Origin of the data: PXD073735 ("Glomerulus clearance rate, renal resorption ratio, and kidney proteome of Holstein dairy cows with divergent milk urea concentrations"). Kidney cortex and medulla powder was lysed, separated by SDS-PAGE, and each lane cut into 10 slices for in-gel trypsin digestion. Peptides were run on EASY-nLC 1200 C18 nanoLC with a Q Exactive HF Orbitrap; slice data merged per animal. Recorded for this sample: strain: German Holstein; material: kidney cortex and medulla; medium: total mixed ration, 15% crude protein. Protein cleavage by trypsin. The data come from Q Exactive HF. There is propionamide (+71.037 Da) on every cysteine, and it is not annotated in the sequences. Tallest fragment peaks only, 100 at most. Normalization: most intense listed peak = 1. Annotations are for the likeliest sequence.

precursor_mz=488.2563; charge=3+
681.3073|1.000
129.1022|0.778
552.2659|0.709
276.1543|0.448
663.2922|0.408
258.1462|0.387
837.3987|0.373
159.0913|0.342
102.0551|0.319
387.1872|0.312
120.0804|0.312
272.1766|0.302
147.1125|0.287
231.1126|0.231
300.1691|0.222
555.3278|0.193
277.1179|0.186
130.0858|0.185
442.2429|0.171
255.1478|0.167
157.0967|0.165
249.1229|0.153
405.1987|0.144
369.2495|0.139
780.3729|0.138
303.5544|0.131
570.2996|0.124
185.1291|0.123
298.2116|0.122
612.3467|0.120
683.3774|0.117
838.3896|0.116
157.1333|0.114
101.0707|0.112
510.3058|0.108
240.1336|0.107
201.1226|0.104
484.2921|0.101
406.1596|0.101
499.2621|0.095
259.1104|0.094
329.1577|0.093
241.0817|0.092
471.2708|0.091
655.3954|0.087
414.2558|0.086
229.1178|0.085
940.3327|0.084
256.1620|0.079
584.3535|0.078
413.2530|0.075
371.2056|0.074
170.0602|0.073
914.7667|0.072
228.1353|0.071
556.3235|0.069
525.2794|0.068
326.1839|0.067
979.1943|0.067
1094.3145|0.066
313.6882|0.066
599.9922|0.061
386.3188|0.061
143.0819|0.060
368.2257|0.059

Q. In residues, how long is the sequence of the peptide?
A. 13 residues.

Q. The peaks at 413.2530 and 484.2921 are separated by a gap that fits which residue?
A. Gap of 71.0391 observed, consistent with residue mass 71.0371 for alanine (A).

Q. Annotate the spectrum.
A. y5 681.3073 | y1-H2O 129.1022 | y4 552.2659 | y2 276.1543 | y5-H2O 663.2922 | y2-H2O 258.1462 | y7 837.3987 | W immonium 159.0913 | E immonium 102.0551 | y3-H2O 387.1872 | F immonium 120.0804 | a2 272.1766 | y1 147.1125 | b2 300.1691 | b5 555.3278 | int. EF 277.1179 | y1-NH3 130.0858 | int. GV 157.0967 | int. EF-CO 249.1229 | y3 405.1987 | int. LLAA 369.2495 | y6 780.3729 | int. LA 185.1291 | int. LLA 298.2116 | b7 683.3774 | int. LA-CO 157.1333 | int. VE-CO 201.1226 | b4 484.2921 | int. EFE 406.1596 | a7 655.3954 | int. VE 229.1178 | b3 413.2530 | int. AGV 228.1353 | int. AA 143.0819

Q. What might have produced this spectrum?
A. WLLAAAGVEFEEK (almost certain, 99%)

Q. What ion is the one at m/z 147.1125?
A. m/z 147.1125 is identified as y1, representing the last residue (K), charge 1+.

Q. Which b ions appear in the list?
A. b2, b3, b4, b5 and b7.

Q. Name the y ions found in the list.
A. y1, y2, y3, y4, y5, y6 and y7.